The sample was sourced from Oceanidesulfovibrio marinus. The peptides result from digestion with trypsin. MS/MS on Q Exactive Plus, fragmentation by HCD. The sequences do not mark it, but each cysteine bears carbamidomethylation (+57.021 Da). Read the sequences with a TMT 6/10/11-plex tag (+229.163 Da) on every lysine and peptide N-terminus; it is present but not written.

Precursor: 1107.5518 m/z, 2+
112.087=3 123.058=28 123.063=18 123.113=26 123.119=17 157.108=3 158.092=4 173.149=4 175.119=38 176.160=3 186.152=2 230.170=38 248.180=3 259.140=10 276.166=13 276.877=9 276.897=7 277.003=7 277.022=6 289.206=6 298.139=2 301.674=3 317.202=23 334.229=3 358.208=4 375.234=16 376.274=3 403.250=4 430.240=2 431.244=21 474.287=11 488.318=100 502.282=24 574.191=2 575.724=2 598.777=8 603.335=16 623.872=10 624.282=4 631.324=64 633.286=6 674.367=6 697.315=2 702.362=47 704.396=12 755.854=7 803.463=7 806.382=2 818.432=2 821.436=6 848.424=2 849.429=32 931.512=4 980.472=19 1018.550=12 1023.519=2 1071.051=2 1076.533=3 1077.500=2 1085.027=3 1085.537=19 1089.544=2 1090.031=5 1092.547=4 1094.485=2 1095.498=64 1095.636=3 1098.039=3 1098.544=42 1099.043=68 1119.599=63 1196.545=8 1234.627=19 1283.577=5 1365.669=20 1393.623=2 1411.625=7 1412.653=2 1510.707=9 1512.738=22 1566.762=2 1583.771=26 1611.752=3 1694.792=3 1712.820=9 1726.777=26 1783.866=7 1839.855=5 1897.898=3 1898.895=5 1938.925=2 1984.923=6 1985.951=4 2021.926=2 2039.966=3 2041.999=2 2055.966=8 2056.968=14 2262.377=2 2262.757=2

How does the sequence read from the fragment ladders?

From precursor m/z 1107.5518 and charge 2+, the neutral mass comes to 2213.089 Da.

y-ion series, C-terminus onward, starting at 19.018 (water plus a proton):
y1 175.119: +156.101 = R
y2 276.166: +101.047 = T
y3 375.234: +99.068 = V
y4 488.318: +113.084 = L/I
y6 704.396: +216.078 = a gap consistent with D + T, or E + S
y7 803.463: +99.067 = V
y8 931.512: +128.049 = Q
y9 1018.550: +87.038 = S
y10 1119.599: +101.049 = T
y11 1234.627: +115.028 = D
y12 1365.669: +131.042 = M
y13 1512.738: +147.069 = F
y14 1583.771: +71.033 = A
y15 1712.820: +129.049 = E
y16 1783.866: +71.046 = A
y17 1897.898: +114.032 = N
Gap between the last y ion and the whole peptide (MH+): 316.20 = S with the terminal +229.16

b series, N-terminal end first, starting from the mass of a proton (1.007):
b1 317.202: +316.195 = S with the terminal +229.16
b2 431.244: +114.042 = N
b3 502.282: +71.038 = A
b4 631.324: +129.042 = E
b5 702.362: +71.038 = A
b6 849.429: +147.067 = F
b7 980.472: +131.043 = M
b8 1095.498: +115.026 = D
b9 1196.545: +101.047 = T
b10 1283.577: +87.032 = S
b11 1411.625: +128.048 = Q
b12 1510.707: +99.082 = V
b13 1611.752: +101.045 = T
b14 1726.777: +115.025 = D
b15 1839.855: +113.078 = L/I
b16 1938.925: +99.070 = V
b17 2039.966: +101.041 = T
Final b -> MH+ less water: 156.12 = R

The matched sequence, SNAEAFMDTSQVTDIVTR, has a theoretical mass of 2213.084 Da. The steps do not tell L from I, so the letters chosen there are not shown by the ladders.

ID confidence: 0.99
Matched peaks: 175.119 is y1 | 276.166 is y2 | 375.234 is y3 | 488.318 is y4 | 704.396 is y6 | 803.463 is y7 | 931.512 is y8 | 1018.550 is y9 | 1119.599 is y10 | 1234.627 is y11 | 1365.669 is y12 | 1512.738 is y13 | 1583.771 is y14 | 1712.820 is y15 | 1783.866 is y16 | 1897.898 is y17 | 317.202 is b1 | 431.244 is b2 | 502.282 is b3 | 631.324 is b4 | 702.362 is b5 | 849.429 is b6 | 980.472 is b7 | 1095.498 is b8 | 1196.545 is b9 | 1283.577 is b10 | 1411.625 is b11 | 1510.707 is b12 | 1611.752 is b13 | 1726.777 is b14 | 1839.855 is b15 | 1938.925 is b16 | 2039.966 is b17 | 157.108 is y1-H2O | 158.092 is y1-NH3 | 259.140 is y2-NH3 | 358.208 is y3-NH3 | 1694.792 is y15-H2O | 1393.623 is b11-H2O | 289.206 is a1 | 403.250 is a2 | 474.287 is a3 | 674.367 is a5 | 821.436 is a6 | 1098.544 is precursor-H2O²⁺ | 1099.043 is precursor-NH3²⁺ | 112.087 is Imm-R-NH3 | 230.170 is cleaved tag | 1898.895 is y17 iso1